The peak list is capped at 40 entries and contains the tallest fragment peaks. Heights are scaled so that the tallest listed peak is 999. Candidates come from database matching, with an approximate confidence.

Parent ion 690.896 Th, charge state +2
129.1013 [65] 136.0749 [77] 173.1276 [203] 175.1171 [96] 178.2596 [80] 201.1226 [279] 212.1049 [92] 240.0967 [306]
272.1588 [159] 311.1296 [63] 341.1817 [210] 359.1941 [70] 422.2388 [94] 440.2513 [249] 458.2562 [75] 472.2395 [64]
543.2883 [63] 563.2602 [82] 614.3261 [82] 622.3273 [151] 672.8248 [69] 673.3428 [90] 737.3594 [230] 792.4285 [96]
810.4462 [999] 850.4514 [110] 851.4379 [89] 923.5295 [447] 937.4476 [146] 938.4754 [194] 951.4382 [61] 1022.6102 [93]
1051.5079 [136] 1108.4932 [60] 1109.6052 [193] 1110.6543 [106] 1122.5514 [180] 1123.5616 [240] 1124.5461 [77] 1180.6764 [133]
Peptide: SLASVLPVAASHTK
Match probability: 99%
Also possible: -
Modified residues: none | Elemental formula: C61H105N17O19 | Monoisotopic mass: 1379.7773 Da | Intensity explained: 51% | Bonds covered: 7 of 13 | Observed mass: 1379.777 Da
Annotation:
129.1013 → y1-H2O
173.1276 → a2
201.1226 → b2
272.1588 → b3
341.1817 → b4-H2O
359.1941 → b4
440.2513 → b5-H2O
458.2562 → b5
543.2883 → y5
614.3261 → y6
792.4285 → y8-H2O
810.4462 → y8
923.5295 → y9
1022.6102 → y10
1180.6764 → y12

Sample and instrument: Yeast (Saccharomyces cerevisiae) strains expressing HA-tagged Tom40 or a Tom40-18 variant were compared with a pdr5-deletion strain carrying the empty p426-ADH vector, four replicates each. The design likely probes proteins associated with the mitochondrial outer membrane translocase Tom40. Sample details: organism: Saccharomyces cerevisiae. Digestion: trypsin. Tandem mass spectra were obtained by HCD.